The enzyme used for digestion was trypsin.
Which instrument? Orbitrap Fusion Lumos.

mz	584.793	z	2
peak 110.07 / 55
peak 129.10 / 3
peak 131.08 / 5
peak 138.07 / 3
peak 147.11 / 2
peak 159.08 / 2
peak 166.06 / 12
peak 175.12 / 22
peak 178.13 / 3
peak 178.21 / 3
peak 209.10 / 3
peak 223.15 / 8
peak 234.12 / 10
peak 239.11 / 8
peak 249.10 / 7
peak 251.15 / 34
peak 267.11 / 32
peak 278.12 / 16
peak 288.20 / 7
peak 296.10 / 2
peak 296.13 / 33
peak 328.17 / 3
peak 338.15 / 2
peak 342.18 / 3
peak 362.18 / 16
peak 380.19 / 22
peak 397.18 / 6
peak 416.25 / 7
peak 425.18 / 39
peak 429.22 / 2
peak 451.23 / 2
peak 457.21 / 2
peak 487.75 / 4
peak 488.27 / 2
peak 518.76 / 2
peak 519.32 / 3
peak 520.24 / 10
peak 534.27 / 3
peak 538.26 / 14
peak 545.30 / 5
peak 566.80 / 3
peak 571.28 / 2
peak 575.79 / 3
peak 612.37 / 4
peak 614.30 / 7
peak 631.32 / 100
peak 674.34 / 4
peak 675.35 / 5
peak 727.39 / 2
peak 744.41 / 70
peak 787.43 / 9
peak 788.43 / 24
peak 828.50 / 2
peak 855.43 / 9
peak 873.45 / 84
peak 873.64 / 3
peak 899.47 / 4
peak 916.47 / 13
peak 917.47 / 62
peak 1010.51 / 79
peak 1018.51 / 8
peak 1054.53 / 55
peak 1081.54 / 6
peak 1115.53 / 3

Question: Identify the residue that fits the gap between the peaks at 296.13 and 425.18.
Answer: Subtraction gives 129.05, which matches the residue mass of glutamate (E) (129.04).

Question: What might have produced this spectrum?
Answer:
1) SAHELPMVER: secure, 99%

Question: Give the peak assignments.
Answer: H immonium = 110.07, a2 = 131.08, b2 = 159.08, y1 = 175.12, internal AH = 209.10, internal HE-CO = 239.11, internal HE-H2O = 249.10, internal HE = 267.11, b3-H2O = 278.12, b3 = 296.13, internal PMV = 328.17, internal AHE = 338.15, internal LPM = 342.18, a4 = 397.18, b4 = 425.18, internal AHEL = 451.23, internal PMVE = 457.21, y4 = 534.27, b5 = 538.26, precursor-H2O 2+ = 575.79, y5-NH3 = 614.30, y5 = 631.32, y6 = 744.41, y7-H2O = 855.43, y7 = 873.45, y8 = 1010.51, y9 = 1081.54
Likely interfering peptide: LHELEEQLR, charge 2, m/z 583.81; its peaks: b2 = 251.15, y2 = 288.20, b3 = 380.19, y4 = 545.30, y5 = 674.34, y6 = 787.43, y7 = 916.47